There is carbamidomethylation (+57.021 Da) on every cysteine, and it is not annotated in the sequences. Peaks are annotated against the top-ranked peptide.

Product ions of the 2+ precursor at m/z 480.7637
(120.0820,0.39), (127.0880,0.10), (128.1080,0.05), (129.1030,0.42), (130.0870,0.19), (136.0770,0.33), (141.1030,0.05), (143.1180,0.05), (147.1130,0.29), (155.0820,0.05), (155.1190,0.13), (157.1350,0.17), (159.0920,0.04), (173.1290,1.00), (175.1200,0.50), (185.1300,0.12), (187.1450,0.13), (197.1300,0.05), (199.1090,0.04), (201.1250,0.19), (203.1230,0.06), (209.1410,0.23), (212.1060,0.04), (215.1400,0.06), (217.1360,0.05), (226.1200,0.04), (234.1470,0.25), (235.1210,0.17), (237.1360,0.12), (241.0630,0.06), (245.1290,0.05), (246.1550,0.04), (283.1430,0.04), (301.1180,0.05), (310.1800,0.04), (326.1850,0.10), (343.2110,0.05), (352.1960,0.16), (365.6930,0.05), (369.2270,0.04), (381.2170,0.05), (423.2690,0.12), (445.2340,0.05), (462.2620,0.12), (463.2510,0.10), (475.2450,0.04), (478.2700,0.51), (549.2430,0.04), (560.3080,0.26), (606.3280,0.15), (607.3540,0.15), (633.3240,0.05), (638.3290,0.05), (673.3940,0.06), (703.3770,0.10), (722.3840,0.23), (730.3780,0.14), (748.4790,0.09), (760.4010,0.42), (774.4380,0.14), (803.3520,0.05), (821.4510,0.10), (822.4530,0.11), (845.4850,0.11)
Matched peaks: 147.1130 is y1 +K, 234.1470 is y2 +S, 381.2170 is y3 +F, 478.2700 is y4 +P, 606.3280 is y6 +GA, 703.3770 is y7 +P, 352.1960 is y7++, 760.4010 is y8 +G, 201.1250 is b2 +TV, 129.1030 is y1-H2O, 130.0870 is y1-NH3, 173.1290 is a2, 127.0880 is GP-CO internal, 155.0820 is GP internal, 212.1060 is GPG internal, 217.1360 is PF-CO internal, 226.1200 is PGA internal, 245.1290 is PF internal, 283.1430 is GPGA internal, 120.0820 is immonium F
Ranking:
1) TVGPGAPFSK - 0.99
Calculated monoisotopic mass: 959.5076 Da | Error: +5.4 ppm | Explained intensity: 49% | Bond coverage: 7 of 9 | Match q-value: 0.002 | Residues the ladder does not order: T1-V2, G5-A6

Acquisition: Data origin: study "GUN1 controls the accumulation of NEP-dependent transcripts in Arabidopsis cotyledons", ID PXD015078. This sample is of Arabidopsis thaliana origin. Conditions of this sample: strain: Col-0; genotype: wild type; material: seedlings (cotyledons); treatment: lincomycin; time: 6 days after sowing; extract: soluble protein fraction. The proteins had been digested by trypsin. Acquisition was done on Q Exactive.